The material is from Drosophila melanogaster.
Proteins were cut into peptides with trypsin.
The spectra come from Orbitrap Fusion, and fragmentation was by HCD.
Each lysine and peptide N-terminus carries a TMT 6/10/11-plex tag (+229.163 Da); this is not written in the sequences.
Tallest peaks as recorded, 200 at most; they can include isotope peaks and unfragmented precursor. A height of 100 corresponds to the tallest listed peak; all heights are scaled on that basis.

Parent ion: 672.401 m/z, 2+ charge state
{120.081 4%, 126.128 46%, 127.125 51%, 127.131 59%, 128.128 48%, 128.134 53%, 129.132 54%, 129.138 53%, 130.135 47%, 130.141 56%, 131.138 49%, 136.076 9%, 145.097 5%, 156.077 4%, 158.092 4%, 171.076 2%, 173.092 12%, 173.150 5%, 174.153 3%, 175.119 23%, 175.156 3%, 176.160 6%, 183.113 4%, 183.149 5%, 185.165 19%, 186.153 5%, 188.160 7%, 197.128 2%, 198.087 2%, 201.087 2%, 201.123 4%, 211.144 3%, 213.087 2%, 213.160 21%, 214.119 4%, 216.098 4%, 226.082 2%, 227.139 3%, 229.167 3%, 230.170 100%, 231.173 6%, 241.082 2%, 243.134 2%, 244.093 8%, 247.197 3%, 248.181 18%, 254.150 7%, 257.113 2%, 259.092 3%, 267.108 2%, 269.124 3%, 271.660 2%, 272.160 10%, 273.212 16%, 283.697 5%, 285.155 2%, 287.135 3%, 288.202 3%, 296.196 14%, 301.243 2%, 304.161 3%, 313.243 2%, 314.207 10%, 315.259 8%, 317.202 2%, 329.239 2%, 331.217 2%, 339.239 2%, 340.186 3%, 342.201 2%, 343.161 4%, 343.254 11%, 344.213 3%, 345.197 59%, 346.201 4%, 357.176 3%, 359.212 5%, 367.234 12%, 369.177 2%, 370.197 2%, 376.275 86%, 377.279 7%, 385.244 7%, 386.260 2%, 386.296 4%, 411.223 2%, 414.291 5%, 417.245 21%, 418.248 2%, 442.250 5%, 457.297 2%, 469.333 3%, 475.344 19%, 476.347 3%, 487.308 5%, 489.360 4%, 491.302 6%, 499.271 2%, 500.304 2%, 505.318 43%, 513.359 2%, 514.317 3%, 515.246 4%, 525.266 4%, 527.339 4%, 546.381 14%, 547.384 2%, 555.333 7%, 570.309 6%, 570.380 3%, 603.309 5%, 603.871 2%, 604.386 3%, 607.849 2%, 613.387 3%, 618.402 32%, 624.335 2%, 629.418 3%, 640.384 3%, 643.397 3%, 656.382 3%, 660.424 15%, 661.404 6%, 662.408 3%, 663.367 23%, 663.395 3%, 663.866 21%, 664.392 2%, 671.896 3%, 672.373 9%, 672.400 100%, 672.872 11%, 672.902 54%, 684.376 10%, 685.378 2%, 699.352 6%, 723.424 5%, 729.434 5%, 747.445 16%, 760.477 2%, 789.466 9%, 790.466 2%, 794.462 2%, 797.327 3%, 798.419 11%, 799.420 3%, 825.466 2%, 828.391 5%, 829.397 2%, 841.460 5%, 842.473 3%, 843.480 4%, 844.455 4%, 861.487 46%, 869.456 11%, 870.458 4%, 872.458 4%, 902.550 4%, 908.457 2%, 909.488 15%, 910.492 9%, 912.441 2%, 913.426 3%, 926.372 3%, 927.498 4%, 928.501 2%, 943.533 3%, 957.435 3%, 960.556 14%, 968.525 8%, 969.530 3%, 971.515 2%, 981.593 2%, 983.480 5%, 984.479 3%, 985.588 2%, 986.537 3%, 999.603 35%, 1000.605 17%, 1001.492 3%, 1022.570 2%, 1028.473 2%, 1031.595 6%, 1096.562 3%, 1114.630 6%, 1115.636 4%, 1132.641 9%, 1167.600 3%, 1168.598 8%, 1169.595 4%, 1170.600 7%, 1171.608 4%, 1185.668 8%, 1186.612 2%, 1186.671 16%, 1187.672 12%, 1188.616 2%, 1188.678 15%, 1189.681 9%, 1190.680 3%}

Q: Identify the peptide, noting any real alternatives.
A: DPLENAVK (99%)

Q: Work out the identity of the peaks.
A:
p^2 672.400
intact tag 230.170
y1 376.275
b1 345.197
reporter 127.131
reporter 130.141
p^2 13C 672.902
reporter 129.132
reporter 129.138
reporter 128.134
reporter 127.125
reporter 131.138
reporter 128.128
reporter 130.135
reporter 126.128
y7 999.603
y2 475.344
y7 13C 1000.605
y4 660.424
y3 546.381
b6 869.456
b5 798.419
b4 684.376
y5 789.466
b7 968.525
b3 555.333
y1 13C 377.279
intact tag 13C 231.173
y7-H2O^2 491.302
b2 442.250
a6 841.460
a3 527.339
b6 13C 870.458
b1 13C 346.201
internal PLENA 525.266
y6 902.550
y4-NH3 643.397
a4 656.382
b7 13C 969.530
p-H2O^2 663.395
internal PLE 340.186
y2 13C 476.347
internal LEN 357.176
b5 13C 799.420
y7^2 500.304
y7-H2O 981.593
b4 13C 685.378
internal NAV 285.155
y5 13C 790.466
a1 317.202
internal PLENAV 624.335
y3 13C 547.384

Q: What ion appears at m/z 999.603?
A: That's y7 at m/z 999.603, in other words the last 7 residues (PLENAVK), charge 1+.

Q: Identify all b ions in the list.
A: b1, b2, b3, b4, b5, b6 and b7.

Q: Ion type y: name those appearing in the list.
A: y1, y2, y3, y4, y5, y6 and y7.